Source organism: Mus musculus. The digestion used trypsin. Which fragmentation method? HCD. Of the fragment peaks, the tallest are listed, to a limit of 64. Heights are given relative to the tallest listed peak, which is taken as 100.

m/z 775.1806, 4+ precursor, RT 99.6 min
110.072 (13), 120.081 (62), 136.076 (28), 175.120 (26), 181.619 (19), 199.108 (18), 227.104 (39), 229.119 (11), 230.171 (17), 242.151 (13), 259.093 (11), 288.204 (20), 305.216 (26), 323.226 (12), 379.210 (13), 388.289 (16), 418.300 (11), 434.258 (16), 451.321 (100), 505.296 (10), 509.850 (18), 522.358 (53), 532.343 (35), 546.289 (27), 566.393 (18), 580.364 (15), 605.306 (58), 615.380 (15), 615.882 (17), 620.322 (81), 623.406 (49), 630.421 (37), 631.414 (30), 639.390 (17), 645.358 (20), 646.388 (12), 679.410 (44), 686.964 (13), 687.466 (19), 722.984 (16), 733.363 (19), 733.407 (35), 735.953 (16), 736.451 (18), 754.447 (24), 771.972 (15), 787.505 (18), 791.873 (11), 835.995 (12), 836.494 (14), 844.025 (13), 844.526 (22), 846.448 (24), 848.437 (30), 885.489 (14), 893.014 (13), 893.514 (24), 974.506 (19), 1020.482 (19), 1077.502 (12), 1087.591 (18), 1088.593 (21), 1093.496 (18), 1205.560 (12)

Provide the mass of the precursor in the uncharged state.
3096.693 Da, the result of (m/z minus 1.00728) times 4.

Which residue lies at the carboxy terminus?
That is arginine (R).

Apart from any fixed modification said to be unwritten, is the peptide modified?
Yes. To report: a TMTpro tag on the N-terminus, a TMTpro tag on K1 and phosphorylation on S3.

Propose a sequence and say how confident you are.
1) (+304.21)-K(+304.21)VS(+79.97)LLQIAENPELQLQPEGFR | firm, 99%

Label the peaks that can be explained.
175.120 y(1) +R | 379.210 y(3) +GF | 605.306 y(5) +PE | 733.363 y(6) +Q | 846.448 y(7) +L | 974.506 y(8) +Q | 1087.591 y(9) +L | 615.380 b(5)^2+ | 679.410 b(6)^2+ +Q | 735.953 b(7)^2+ +I | 835.995 b(9)^2+ +AE | 893.014 b(10)^2+ +N | 509.850 b(4)-H3PO4^2+ | 566.393 b(5)-H3PO4^2+ | 630.421 b(6)-H3PO4^2+ | 686.964 b(7)-H3PO4^2+ | 844.025 b(10)-H3PO4^2+ | 120.081 immonium F | 305.216 cleaved tag | 615.882 b(5)^2+ iso1 | 687.466 b(7)-H3PO4^2+ iso1 | 736.451 b(7)^2+ iso1 | 836.494 b(9)^2+ iso1 | 844.526 b(10)-H3PO4^2+ iso1 | 893.514 b(10)^2+ iso1 | 1088.593 y(9) iso1

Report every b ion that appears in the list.
b5, b6, b7, b9 and b10.

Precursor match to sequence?
The m/z should be 775.1790 in theory, so the error is +2.0 ppm.

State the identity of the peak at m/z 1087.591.
m/z 1087.591 is labelled y(9), which refers to the last 9 residues (LQLQPEGFR), charge 1+.